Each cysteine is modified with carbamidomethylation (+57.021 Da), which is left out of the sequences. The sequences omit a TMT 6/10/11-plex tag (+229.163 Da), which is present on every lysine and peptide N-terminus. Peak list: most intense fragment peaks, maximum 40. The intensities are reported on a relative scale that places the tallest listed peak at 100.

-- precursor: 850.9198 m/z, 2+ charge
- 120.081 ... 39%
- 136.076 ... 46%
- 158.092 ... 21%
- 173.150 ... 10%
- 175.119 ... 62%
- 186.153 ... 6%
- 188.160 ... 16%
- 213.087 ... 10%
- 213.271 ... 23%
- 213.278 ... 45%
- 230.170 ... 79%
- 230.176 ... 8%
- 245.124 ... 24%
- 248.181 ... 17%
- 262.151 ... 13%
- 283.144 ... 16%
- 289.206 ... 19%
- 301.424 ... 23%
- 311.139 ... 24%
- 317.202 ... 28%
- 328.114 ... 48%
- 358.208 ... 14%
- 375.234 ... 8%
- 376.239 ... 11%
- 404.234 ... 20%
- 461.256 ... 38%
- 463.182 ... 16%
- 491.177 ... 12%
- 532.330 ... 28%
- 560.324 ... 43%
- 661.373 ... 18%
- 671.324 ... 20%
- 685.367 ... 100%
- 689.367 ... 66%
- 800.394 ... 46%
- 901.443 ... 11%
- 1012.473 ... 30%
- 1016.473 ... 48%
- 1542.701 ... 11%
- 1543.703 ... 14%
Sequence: SSGVEPDDYFLSR (near certain)
Modified residues: only the fixed ones; Formula: C72[13C]4H114N17[15N]O26; Precursor mass error: -0.3 ppm; Matched intensity: 82%; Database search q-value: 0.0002; Protein's organism: Mus musculus; Observed mass: 1699.825 Da
Ions assigned:
- 120.081: imm. F
- 136.076: imm. Y
- 158.092: y1-NH3
- 175.119: y1
- 213.087: int(PD)
- 230.170: tag ion
- 245.124: y2-NH3
- 262.151: y2
- 283.144: int(YF-CO)
- 289.206: a1
- 311.139: int(YF)
- 317.202: b1
- 328.114: int(PDD)
- 358.208: y3-NH3
- 375.234: y3
- 376.239: a2
- 404.234: b2
- 461.256: b3
- 491.177: int(PDDY)
- 532.330: a4
- 560.324: b4
- 661.373: a5
- 685.367: y5
- 689.367: b5
- 800.394: y6
- 901.443: b7
- 1012.473: y8
- 1016.473: b8

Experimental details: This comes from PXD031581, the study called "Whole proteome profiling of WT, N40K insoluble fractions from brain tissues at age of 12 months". The sample was obtained from Mus musculus. Sample conditions: run type: fraction series; material: hippocampus; time: 12 months of age; extract: RIPA-insoluble fraction (8 M urea, 2% SDS); tmt mix: wild type and N40K transgenic; fraction: 28. The sample was digested using trypsin. Fragment spectra were generated by HCD and measured on Q Exactive HF.